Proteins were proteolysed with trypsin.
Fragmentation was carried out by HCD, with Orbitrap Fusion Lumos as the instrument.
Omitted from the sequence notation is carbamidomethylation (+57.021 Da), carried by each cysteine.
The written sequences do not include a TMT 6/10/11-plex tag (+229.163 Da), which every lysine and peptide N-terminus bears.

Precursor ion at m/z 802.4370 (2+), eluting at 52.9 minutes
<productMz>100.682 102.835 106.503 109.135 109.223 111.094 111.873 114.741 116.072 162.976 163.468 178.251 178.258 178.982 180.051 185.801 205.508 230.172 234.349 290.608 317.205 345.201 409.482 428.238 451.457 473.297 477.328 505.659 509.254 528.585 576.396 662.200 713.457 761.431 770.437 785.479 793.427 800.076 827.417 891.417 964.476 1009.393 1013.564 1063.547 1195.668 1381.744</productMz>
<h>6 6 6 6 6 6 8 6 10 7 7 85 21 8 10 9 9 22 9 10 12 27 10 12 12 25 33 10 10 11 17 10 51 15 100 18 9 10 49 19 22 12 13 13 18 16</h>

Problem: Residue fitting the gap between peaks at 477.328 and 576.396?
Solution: The spacing of 99.068 matches valine (V), whose residue mass is 99.068.

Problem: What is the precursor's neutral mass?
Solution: The value is 1602.859 Da, the product of (m/z − 1.00728) and 2.

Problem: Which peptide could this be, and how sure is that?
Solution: DM(ox)VGQDHVTK 99%

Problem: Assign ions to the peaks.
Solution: 477.328 y2; 576.396 y3; 713.457 y4; 1013.564 y7; 345.201 b1; 891.417 b6; 1195.668 y9-CH4SO; 428.238 b2-CH4SO; 827.417 b6-CH4SO; 964.476 b7-CH4SO; 1063.547 b8-CH4SO; 317.205 a1; 770.437 prec-CH4SO++; 793.427 prec-H2O++; 230.172 cleaved tag

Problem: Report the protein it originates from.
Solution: DNA-directed DNA polymerase (Dhaf_0050, B8FY14), residues 17 to 26.

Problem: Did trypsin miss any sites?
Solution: Missed sites: 0.

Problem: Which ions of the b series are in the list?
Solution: b1 and b6.

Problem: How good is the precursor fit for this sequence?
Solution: The theoretical m/z is 802.4293, which gives an error of +9.5 ppm.